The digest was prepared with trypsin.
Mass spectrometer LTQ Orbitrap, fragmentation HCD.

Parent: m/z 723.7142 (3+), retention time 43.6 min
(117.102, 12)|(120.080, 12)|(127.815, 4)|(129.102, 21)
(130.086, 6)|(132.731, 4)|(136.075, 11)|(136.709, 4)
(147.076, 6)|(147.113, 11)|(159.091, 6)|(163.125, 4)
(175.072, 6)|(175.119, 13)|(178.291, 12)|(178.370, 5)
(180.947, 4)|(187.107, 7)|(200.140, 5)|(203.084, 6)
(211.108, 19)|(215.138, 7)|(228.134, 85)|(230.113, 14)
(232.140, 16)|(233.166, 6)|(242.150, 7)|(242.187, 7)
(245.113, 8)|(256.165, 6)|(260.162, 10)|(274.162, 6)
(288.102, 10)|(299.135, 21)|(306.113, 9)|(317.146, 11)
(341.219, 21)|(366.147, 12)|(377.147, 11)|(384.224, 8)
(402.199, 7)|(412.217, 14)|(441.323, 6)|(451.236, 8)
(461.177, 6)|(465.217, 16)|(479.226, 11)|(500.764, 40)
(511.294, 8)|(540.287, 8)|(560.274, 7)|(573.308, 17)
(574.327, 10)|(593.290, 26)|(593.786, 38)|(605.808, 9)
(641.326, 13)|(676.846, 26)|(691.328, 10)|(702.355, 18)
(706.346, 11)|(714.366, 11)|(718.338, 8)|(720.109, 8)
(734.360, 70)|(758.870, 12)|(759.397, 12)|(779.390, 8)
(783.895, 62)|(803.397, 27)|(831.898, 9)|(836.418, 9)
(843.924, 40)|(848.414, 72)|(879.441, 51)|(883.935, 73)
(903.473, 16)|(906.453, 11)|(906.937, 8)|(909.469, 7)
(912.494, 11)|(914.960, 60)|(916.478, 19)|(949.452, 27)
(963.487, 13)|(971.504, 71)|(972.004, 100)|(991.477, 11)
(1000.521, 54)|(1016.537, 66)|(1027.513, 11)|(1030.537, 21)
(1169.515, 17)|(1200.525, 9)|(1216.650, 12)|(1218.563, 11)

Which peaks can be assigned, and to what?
[(175.119, "y1"), (573.308, "y5"), (702.355, "y6"), (803.397, "y7"), (402.199, "y7²⁺"), (916.478, "y8"), (1030.537, "y9"), (758.870, "y13²⁺"), (843.924, "y15²⁺"), (879.441, "y16²⁺"), (914.960, "y17²⁺"), (971.504, "y18²⁺"), (228.134, "b2"), (341.219, "b3"), (906.453, "y17-NH3²⁺"), (211.108, "b2-NH3"), (200.140, "a2"), (242.150, "AGL internal"), (256.165, "LAA internal"), (384.224, "QLAA internal"), (972.004, "y18²⁺+i")]

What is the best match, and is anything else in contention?
VQLAAGLDENKNLTEAAQQR
Confidence: confident, 99%
Alternative assignments: none

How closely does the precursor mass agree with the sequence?
A theoretical m/z of 723.7135 puts the error at +1.0 ppm.

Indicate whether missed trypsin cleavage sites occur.
The peptide has 1, after K11.

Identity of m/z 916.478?
The ion at m/z 916.478 is y8, corresponding to the last 8 residues (LTEAAQQR), charge 1+.